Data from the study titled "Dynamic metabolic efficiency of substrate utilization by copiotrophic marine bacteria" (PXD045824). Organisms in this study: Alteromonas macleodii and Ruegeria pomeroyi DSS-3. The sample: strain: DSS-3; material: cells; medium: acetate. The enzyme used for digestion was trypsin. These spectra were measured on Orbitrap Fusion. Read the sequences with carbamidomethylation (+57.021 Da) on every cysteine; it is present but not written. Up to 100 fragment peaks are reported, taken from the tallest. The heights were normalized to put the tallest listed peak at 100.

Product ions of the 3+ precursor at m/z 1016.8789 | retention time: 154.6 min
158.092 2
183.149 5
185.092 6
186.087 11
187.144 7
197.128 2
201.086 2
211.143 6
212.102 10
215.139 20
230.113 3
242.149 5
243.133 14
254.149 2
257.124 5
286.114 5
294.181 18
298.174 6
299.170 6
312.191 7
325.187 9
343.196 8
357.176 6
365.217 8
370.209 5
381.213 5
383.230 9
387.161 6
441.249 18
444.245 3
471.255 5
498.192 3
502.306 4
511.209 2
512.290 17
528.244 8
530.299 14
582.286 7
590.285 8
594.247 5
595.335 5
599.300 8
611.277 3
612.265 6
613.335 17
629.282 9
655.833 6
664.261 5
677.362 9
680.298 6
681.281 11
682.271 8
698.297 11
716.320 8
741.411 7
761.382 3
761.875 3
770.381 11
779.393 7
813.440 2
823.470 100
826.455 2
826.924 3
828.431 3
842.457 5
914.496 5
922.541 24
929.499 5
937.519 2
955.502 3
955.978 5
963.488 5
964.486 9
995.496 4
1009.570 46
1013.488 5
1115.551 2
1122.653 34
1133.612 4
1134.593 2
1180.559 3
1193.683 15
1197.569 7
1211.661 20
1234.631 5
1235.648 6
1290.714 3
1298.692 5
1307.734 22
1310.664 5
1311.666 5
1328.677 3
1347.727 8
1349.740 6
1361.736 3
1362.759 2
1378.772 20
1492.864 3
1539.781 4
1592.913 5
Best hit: IENGNTSPSLTTLQTLANALSVPLTAFFK [confident]
Mods: none | Formula: C137H222N34O44 | Theoretical neutral mass: 3047.6179 Da | Matched intensity: 68% | Backbone bonds with an ion: 19 of 28 | Species: Ruegeria pomeroyi
Explained peaks: 823.470: y7; 1009.570: y9; 1122.653: y10; 922.541: y8; 1307.734: y12; 1378.772: y13; 215.139: a2; 441.249: y3; 294.181: y2; 512.290: y4; 613.335: y5; 1193.683: y11; 243.133: b2; 530.299: internal PLTAF; 186.087: internal AN; 212.102: internal QT-H2O; 629.282: b6; 677.362: internal PLTAFF; 383.230: internal PLTA; 325.187: internal TLQ-H2O; 716.320: b7; 528.244: b5; 343.196: internal TLQ; 312.191: internal PLT; 1197.569: b12-H2O; 612.265: b6-NH3; 299.170: internal LAN; 211.143: internal PL; 357.176: b3; 185.092: internal SP; 387.161: internal NGNT; 298.174: internal PSL; 257.124: internal ANA; 242.149: internal LQ; 1592.913: y15; 1311.666: b13-H2O 13C; 1310.664: b13-H2O; 183.149: internal PL-CO; 370.209: internal LANA; 1013.488: b10; 286.114: internal NGN; 230.113: internal QT; 611.277: b6-H2O; 1290.714: y12-NH3; 444.245: internal TTLQ; 1361.736: y13-NH3; 1328.677: b13; 158.092: internal AN-CO; 197.128: internal VP; 511.209: b5-NH3